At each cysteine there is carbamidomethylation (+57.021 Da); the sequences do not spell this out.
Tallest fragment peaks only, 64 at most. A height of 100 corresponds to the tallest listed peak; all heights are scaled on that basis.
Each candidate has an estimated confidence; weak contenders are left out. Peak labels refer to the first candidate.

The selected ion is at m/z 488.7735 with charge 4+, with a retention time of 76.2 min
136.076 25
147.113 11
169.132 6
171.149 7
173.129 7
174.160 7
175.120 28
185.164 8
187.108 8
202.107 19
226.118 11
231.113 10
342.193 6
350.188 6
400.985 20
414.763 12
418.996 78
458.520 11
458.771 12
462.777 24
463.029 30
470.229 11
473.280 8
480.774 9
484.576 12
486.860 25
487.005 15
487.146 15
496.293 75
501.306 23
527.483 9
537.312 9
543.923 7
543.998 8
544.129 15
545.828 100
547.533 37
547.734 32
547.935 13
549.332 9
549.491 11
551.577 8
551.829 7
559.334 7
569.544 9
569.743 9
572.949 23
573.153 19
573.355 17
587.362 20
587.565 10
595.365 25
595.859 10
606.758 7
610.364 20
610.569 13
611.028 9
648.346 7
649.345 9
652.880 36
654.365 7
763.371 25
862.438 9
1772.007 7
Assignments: 175.12 y1, 414.76 y7++, 496.29 y8++, 545.83 y9++, 595.37 y10++, 652.88 y11++, 501.31 b5, 648.35 b6, 763.37 b7, 862.44 b8, 342.19 y3-H2O, 537.31 y9-NH3++, 136.08 Imm-Y
Possible sequences:
1) KTVTAM(ox)DVVYALKRQGR, probability 90%
Modifications: oxidation on M6
Calculated monoisotopic mass: 1951.0673 Da
Mass error: -1.2 ppm
Explained intensity: 34%
Cleavages seen: 7 of 16
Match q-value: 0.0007
Stretches of unproven order: K1-A5, A11-G16

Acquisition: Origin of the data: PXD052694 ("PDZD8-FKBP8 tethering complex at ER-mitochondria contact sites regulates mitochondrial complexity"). The sample originates from Mus musculus. Enzyme used for proteolysis: trypsin. The experiment used Q Exactive as its mass spectrometer.